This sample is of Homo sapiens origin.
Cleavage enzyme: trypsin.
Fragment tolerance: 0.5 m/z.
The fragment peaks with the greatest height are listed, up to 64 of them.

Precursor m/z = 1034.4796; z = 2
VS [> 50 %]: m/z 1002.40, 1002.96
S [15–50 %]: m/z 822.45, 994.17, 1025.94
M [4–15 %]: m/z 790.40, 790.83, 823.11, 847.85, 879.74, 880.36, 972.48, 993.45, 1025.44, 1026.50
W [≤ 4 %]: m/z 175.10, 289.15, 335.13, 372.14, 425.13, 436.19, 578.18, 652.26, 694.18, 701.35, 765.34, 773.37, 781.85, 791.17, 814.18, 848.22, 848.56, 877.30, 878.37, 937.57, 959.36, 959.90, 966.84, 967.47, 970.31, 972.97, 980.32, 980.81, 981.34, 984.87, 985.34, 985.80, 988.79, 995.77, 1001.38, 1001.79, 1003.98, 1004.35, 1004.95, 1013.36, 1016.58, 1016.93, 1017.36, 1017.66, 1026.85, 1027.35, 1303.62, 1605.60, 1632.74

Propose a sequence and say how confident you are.
HGDDLRNTKHEISEM[Oxidation]NR - 99%

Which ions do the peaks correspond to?
822.45,y13²⁺
790.40,b7-H2O
1025.44,precursor-H2O²⁺
175.10,y1
694.18,b6
1632.74,b14

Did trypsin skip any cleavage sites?
Missed cleavages: 2; C-terminal to R6 and K9.

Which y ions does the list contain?
y1 and y13.

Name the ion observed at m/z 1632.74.
It is b14 at m/z 1632.74: the first 14 residues (HGDDLRNTKHEISE), charge 1+.

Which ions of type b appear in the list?
b6 and b14.